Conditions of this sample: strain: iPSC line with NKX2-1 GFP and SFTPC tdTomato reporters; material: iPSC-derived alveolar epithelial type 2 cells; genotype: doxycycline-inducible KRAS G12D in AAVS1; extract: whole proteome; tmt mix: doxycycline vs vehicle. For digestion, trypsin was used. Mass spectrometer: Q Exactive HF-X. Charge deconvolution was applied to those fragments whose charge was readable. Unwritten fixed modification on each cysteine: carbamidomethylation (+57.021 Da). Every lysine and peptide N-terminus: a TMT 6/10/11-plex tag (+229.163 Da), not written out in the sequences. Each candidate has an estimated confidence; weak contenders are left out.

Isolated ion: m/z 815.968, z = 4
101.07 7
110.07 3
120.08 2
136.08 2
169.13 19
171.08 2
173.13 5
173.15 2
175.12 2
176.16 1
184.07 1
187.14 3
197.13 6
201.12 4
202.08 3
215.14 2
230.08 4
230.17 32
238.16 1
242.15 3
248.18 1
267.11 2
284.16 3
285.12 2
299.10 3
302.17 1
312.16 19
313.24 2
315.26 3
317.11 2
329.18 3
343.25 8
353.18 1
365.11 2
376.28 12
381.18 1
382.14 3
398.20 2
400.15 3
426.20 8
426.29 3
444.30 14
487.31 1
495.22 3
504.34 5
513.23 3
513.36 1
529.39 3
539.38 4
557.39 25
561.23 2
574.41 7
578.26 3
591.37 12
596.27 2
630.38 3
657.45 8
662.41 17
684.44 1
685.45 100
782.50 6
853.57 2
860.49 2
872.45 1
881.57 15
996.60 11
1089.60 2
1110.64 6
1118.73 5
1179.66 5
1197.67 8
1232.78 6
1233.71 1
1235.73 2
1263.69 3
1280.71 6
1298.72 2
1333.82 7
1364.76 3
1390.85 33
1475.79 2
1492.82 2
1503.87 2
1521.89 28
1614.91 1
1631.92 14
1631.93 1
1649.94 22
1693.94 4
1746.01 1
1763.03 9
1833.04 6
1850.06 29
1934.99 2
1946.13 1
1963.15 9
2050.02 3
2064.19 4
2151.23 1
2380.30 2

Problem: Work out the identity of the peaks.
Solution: 376.28 -> y(1); 504.34 -> y(2); 591.37 -> y(3); 662.41 -> y(4); 1118.73 -> y(6); 1232.78 -> y(7); 1333.82 -> y(8); 1390.85 -> y(9); 1521.89 -> y(10); 1649.94 -> y(11); 1763.03 -> y(12); 1850.06 -> y(13); 1963.15 -> y(14); 2064.19 -> y(15); 2151.23 -> y(16); 2380.30 -> y(18); 343.25 -> b(1); 444.30 -> b(2); 557.39 -> b(3); 685.45 -> b(4); 782.50 -> b(5); 881.57 -> b(6); 996.60 -> b(7); 1110.64 -> b(8); 1197.67 -> b(9); 1298.72 -> b(10); 487.31 -> y(2)-17; 1503.87 -> y(10)-18; 1631.93 -> y(11)-18; 1746.01 -> y(12)-17; 1833.04 -> y(13)-17; 1946.13 -> y(14)-17; 426.29 -> b(2)-18; 539.38 -> b(3)-18; 1179.66 -> b(9)-18; 1280.71 -> b(10)-18; 315.26 -> a(1); 529.39 -> a(3); 657.45 -> a(4); 853.57 -> a(6); 169.13 -> internal-PV-28; 173.13 -> internal-IS-28; 184.07 -> internal-NS-18; 187.14 -> internal-TL-28; 197.13 -> internal-PV; 201.12 -> internal-IS; 202.08 -> internal-NS; 215.14 -> internal-TL; 230.08 -> internal-DN; 242.15 -> internal-LQ; 284.16 -> internal-STI-18; 299.10 -> internal-DNS-18; 302.17 -> internal-STI; 312.16 -> internal-PVD; 317.11 -> internal-DNS; 329.18 -> internal-SLQ; 426.20 -> internal-PVDN; 513.23 -> internal-PVDNS; 630.38 -> internal-GTNK; 101.07 -> Imm-Q; 230.17 -> cleaved tag

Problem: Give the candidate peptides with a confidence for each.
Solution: LTLQPVDNSTISLQMGTNKVASQK - 0.99